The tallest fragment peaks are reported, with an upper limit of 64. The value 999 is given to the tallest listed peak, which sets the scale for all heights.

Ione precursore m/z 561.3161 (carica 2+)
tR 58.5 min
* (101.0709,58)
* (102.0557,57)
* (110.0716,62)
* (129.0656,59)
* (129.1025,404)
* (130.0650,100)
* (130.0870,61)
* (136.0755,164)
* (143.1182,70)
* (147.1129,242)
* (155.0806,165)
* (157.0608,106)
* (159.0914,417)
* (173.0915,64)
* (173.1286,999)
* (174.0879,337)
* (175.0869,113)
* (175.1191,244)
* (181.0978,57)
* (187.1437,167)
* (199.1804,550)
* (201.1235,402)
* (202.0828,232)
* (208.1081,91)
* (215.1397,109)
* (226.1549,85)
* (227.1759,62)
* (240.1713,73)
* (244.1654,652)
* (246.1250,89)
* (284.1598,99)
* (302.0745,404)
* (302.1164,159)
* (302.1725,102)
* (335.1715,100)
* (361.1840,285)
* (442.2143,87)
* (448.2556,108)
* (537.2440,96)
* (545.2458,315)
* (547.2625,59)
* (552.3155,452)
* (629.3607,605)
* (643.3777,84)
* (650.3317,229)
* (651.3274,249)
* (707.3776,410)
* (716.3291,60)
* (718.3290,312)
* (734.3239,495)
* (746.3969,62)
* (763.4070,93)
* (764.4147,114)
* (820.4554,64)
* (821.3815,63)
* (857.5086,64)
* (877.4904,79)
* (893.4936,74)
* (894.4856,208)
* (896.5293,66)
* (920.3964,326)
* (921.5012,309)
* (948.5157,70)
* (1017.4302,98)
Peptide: TVTIGIM[+15.9949]SGVK
Probability: 90%
Formula: C48H88N12O16S
Calculated monoisotopic mass: 1120.6162 Da
Cleavages seen: 4 of 10
Precursor neutral mass: 1120.618 Da
Residues the ladder does not order: T1-V2, G5-V10
Peak annotations: 173.1286 -> a2, 552.3155 -> parent-H2O++, 707.3776 -> y7, 129.1025 -> y1-H2O, 201.1235 -> b2, 921.5012 -> y9, 147.1129 -> y1, 302.1725 -> b3, 284.1598 -> b3-H2O, 643.3777 -> y7-CH4SO, 820.4554 -> y8, 857.5086 -> y9-CH4SO, 130.0870 -> y1-NH3

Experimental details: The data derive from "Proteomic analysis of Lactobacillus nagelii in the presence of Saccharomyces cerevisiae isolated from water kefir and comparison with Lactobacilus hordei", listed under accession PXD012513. Cultures TCA-precipitated, acetone washed, urea lysis with glass-bead disruption, DTT reduction, chloroacetamide alkylation, trypsin digestion, C18 desalting; nanoLC C18 120 min gradient on Q Exactive HF, data-dependent HCD, label-free. Conditions of this sample: organism: Liquorilactobacillus hordei; strain: TMW 1.1822; material: whole culture cells; treatment: none (single culture); time: 10 hour; medium: water kefir medium. Enzymatic digestion was performed using trypsin. Data were collected with HCD fragmentation on Q Exactive HF.